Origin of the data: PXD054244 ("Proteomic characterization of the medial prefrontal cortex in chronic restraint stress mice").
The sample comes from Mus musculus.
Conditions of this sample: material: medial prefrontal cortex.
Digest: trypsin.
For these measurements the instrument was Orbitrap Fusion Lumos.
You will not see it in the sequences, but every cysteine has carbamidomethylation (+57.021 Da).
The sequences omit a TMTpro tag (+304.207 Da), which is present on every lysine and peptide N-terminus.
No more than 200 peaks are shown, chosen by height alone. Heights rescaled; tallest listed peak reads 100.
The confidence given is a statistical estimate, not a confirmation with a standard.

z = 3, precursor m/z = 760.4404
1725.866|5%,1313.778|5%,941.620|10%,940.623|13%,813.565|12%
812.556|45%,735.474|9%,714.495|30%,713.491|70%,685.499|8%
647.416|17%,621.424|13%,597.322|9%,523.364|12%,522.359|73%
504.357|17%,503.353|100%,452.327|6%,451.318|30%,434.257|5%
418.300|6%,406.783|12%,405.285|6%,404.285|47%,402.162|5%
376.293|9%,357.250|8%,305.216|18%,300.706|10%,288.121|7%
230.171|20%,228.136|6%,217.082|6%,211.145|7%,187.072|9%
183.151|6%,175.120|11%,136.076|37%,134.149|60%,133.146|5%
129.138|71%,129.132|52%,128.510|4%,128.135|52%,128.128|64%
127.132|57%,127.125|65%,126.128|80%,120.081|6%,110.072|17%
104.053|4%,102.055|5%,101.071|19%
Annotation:
451.318 → y1 +K
522.359 → y2 +A
621.424 → y3 +V
735.474 → y4 +N
404.285 → b1 +V
503.353 → b2 +V
713.491 → b4 +PL
812.556 → b5 +V
940.623 → b6 +Q
376.293 → a1
685.499 → a4
183.151 → int PL-CO
187.072 → int GE
211.145 → int PL
217.082 → int TD
228.136 → int VQ
288.121 → int GET
402.162 → int TDAN
101.071 → Imm-Q
102.055 → Imm-E
104.053 → Imm-M
305.216 → whole tag
126.128 → tag reporter
127.125 → tag reporter
127.132 → tag reporter
128.128 → tag reporter
128.135 → tag reporter
129.132 → tag reporter
129.138 → tag reporter
133.146 → tag reporter
134.149 → tag reporter
405.285 → b1 isotope
504.357 → b2 isotope
523.364 → y2 isotope
714.495 → b4 isotope
813.565 → b5 isotope
941.620 → b6 isotope
Peptide matches: {"VVPLVQMGETDANVAK": "99%"}
Modified residues: only the fixed ones | Chemical formula: C88[13C]14H173N21[15N]4O30S | Monoisotopic mass: 2278.2852 Da | Error: +6.2 ppm | Intensity explained: 86% | Bonds covered: 9 of 15 | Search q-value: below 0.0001 | Taxon: Mus musculus | Stretches of unproven order: P3-L4, M7-A12